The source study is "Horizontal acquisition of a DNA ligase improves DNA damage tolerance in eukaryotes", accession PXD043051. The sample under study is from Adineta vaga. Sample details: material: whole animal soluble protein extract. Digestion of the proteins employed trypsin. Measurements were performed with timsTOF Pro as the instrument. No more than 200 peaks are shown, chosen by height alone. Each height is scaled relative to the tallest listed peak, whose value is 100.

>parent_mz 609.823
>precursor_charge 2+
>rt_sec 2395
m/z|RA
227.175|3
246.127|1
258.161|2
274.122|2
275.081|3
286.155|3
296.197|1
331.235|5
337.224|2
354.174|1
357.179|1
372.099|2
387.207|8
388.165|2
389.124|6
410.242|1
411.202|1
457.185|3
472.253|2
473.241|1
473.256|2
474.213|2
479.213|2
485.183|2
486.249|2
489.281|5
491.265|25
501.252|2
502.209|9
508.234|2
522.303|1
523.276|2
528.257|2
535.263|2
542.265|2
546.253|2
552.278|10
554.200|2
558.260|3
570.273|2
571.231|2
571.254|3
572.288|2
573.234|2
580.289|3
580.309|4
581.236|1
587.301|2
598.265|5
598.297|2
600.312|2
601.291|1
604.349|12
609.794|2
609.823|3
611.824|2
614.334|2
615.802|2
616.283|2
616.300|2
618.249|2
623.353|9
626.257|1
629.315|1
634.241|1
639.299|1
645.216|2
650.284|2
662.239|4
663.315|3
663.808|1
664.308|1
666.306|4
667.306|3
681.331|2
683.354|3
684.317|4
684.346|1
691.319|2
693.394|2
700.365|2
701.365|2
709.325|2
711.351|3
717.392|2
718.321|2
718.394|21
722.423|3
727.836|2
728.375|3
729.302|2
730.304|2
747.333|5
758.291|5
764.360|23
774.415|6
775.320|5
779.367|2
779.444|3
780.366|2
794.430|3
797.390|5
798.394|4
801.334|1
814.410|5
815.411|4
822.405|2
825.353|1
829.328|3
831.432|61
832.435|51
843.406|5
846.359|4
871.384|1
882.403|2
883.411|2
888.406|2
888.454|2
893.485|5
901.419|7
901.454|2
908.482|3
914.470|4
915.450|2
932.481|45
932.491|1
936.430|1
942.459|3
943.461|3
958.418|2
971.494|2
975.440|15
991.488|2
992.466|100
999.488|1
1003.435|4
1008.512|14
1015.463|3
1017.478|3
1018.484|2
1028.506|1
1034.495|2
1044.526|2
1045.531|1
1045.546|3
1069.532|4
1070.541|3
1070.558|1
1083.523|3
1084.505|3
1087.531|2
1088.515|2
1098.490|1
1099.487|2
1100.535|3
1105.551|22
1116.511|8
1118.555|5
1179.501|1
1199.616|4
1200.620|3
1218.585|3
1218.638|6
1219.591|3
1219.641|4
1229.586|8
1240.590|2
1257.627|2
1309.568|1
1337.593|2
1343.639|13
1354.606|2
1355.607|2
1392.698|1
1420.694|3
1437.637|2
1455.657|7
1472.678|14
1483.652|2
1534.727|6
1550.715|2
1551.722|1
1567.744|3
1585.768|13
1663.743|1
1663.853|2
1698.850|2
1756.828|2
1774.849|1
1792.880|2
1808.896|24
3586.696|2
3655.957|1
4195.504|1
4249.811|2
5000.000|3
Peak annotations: 992.466 [y(8)]; 491.265 [y(4)]; 1105.551 [y(9)]; 718.394 [y(6)]; 975.440 [y(8)-NH3]; 604.349 [y(5)]; 502.209 [LC[+57.0215]NN internal]; 387.207 [b(3)]; 1218.638 [p]; 389.124 [C[+57.0215]NN internal]; 331.235 [y(3)]; 598.265 [b(5)-NH3]; 1219.641 [p 13C]; 728.375 [b(6)]; 711.351 [b(6)-NH3]; 609.823 [p^2+]; 227.175 [b(2)]; 501.252 [b(4)]; 888.406 [b(7)]; 388.165 [LC[+57.0215]N internal]; 1088.515 [y(9)-NH3]; 473.256 [y(4)-H2O]; 871.384 [b(7)-NH3]
Call: LLC[+57.0215]NNIC[+57.0215]LAK, confident, 99%
Modified residues: carbamidomethylation on C3 and carbamidomethylation on C7; Elemental formula: C51H91N15O15S2; Theoretical neutral mass: 1217.6260 Da; Backbone bonds with an ion: 7 of 9; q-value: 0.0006; Neutral mass: 1217.631 Da; Stretches of unproven order: L8-K10